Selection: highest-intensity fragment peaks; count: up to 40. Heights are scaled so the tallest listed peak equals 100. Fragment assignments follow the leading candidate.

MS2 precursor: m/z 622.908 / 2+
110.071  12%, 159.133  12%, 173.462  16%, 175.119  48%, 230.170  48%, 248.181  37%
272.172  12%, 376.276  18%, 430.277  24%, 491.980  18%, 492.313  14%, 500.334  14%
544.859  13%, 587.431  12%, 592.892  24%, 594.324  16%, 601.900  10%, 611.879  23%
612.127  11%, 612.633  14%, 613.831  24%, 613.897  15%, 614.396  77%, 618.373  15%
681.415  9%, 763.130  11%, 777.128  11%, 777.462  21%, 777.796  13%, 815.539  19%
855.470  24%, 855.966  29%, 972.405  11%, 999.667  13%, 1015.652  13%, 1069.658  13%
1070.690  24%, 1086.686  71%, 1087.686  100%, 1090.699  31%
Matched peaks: 175.119 -> y1, 230.170 -> intact tag, 430.277 -> y4, 500.334 -> b5 2+, 587.431 -> b1, 613.897 -> precursor-H2O 2+, 614.396 -> precursor-NH3 2+, 815.539 -> b3, 999.667 -> b5, 1070.690 -> b6
Suggested sequence: (+229.16)-K(+229.16)VELAAR
Reliability: 70%
Precursor neutral mass: 1243.801 Da

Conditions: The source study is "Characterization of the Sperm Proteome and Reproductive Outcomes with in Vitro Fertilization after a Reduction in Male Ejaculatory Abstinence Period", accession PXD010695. The origin of the sample is Homo sapiens. Recorded for this sample: material: sperm from semen; clinical group: normal. The digest was prepared with trypsin. Fragment spectra were generated by HCD and measured on Orbitrap Fusion.